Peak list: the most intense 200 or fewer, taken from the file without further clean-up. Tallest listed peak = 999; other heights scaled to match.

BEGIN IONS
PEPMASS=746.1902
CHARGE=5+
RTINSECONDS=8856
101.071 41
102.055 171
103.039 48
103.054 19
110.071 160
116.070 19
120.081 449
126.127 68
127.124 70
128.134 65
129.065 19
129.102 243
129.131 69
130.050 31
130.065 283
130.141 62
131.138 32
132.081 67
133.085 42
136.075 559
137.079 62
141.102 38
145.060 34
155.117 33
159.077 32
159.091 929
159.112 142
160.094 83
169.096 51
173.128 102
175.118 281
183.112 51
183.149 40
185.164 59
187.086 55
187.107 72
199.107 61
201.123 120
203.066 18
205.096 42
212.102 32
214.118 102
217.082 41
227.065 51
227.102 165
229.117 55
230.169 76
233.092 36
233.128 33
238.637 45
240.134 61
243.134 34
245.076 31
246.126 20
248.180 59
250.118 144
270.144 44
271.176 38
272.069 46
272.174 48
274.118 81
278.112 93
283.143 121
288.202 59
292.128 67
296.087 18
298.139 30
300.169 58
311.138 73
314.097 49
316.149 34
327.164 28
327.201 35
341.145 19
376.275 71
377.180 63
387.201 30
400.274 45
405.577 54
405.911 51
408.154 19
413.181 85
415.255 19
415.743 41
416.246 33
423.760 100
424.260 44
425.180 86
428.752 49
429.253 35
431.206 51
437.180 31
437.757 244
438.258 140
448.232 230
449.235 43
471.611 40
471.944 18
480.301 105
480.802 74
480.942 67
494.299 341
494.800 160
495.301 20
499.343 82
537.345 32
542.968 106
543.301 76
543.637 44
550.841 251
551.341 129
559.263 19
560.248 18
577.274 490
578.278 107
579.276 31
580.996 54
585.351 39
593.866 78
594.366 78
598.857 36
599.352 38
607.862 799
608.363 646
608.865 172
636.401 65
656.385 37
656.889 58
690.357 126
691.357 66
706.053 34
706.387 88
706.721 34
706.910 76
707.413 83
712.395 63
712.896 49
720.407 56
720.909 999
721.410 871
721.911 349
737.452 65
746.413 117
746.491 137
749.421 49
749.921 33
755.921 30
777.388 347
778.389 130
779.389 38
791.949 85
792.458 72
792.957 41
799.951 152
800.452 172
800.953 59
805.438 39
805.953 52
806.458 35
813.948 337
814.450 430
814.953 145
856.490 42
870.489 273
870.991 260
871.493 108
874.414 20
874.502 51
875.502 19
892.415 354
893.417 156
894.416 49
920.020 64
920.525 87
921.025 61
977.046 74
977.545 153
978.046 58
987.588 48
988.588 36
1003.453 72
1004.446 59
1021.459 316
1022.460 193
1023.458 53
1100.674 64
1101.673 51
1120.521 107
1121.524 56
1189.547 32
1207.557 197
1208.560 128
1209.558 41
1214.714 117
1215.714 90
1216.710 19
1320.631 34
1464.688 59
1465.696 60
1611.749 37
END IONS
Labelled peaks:
- 175.12: y1
- 288.20: y2
- 448.23: y3
- 577.27: y4
- 690.36: y5
- 777.39: y6
- 892.42: y7
- 1021.46: y8
- 1120.52: y9
- 1207.56: y10
- 1320.63: y11
- 1464.69: y13
- 1611.75: y14
- 400.27: b2
- 499.34: b3
- 636.40: b4
- 737.45: b5
- 874.50: b6
- 437.76: b6^2+
- 987.59: b7
- 494.30: b7^2+
- 1100.67: b8
- 550.84: b8^2+
- 1214.71: b9
- 607.86: b9^2+
- 405.58: b9^3+
- 656.39: b10^2+
- 720.91: b11^2+
- 480.94: b11^3+
- 813.95: b12^2+
- 542.97: b12^3+
- 870.49: b13^2+
- 920.02: b14^2+
- 977.05: b15^2+
- 706.05: b16^3+
- 271.18: y2-NH3
- 431.21: y3-NH3
- 559.26: y4-H2O
- 560.25: y4-NH3
- 1003.45: y8-H2O
- 1189.55: y10-H2O
- 856.49: b6-H2O
- 428.75: b6-H2O^2+
- 598.86: b9-H2O^2+
- 599.35: b9-NH3^2+
- 712.40: b11-NH3^2+
- 805.44: b12-NH3^2+
- 145.06: GS internal
- 159.11: SV-CO internal
- 169.10: SV-H2O internal
- 173.13: SL-CO internal
- 183.11: SL-H2O internal
- 187.11: SV internal
- 199.11: PE-CO internal
- 201.12: SL internal
- 203.07: DS internal
- 205.10: FG internal
- 212.10: NP internal
- 214.12: VN internal
- 217.08: ED-CO internal
- 227.07: ED-H2O internal
- 227.10: PE internal
- 229.12: VE internal
- 243.13: LE internal
- 245.08: ED internal
- 246.13: C(+57.02)L-CO internal
- 250.12: NY-CO internal
- 272.17: WL-CO internal
- 274.12: C(+57.02)L internal
- 278.11: NY internal
- 283.14: YF-CO internal
- 292.13: FGS internal
- 298.14: SVE-H2O internal
- 300.17: WL internal
- 311.14: YF internal
- 316.15: SVE internal
- 327.20: LVN internal
- 341.15: NPE internal
- 377.18: VNY internal
- 413.18: PEW internal
- 425.18: NYF internal
- 102.06: imm. E
- 110.07: imm. H
- 120.08: imm. F
- 136.08: imm. Y
- 159.09: imm. W
- 230.17: tag ion
- 126.13: tag reporter
- 127.12: tag reporter
- 128.13: tag reporter
- 129.13: tag reporter
- 130.14: tag reporter
- 131.14: tag reporter
- 137.08: imm. Y 13C
- 160.09: imm. W 13C
- 405.91: b9^3+ 13C
- 429.25: b6-H2O^2+ 13C
- 438.26: b6^2+ 13C
- 449.24: y3 13C
- 494.80: b7^2+ 13C
- 495.30: b7^2+ 13C2
- 543.30: b12^3+ 13C
- 543.64: b12^3+ 13C2
- 551.34: b8^2+ 13C
- 578.28: y4 13C
- 579.28: y4 13C2
- 608.36: b9^2+ 13C
- 608.87: b9^2+ 13C2
- 656.89: b10^2+ 13C
- 691.36: y5 13C
- 712.90: b11-NH3^2+ 13C
- 721.41: b11^2+ 13C
- 721.91: b11^2+ 13C2
- 778.39: y6 13C
- 779.39: y6 13C2
- 814.45: b12^2+ 13C
- 814.95: b12^2+ 13C2
- 870.99: b13^2+ 13C
- 871.49: b13^2+ 13C2
- 875.50: b6 13C
- 893.42: y7 13C
- 894.42: y7 13C2
- 920.53: b14^2+ 13C
- 921.03: b14^2+ 13C2
- 977.55: b15^2+ 13C
- 978.05: b15^2+ 13C2
- 988.59: b7 13C
- 1022.46: y8 13C
- 1023.46: y8 13C2
- 1101.67: b8 13C
- 1121.52: y9 13C
- 1208.56: y10 13C
- 1209.56: y10 13C2
- 1215.71: b9 13C
- 1216.71: b9 13C2
- 1465.70: y13 13C
Peptide: (+229.16)-AVVHTHLLNPEWLVNYFGSLSVEDSLEC(+57.02)LR
Estimated confidence: 99%
Chemical formula: C166[13C]4H261N42[15N]O49S; Matched intensity: 82%; Neutral mass: 3725.915 Da

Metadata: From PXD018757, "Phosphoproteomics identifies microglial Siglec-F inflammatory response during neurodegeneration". The sample was obtained from Mus musculus. The sample: method: TMT labelled, phosphopeptide enrichment, LC-MS/MS; extract: phosphotyrosine enrichment. Cleavage enzyme: trypsin. Frag. method: HCD.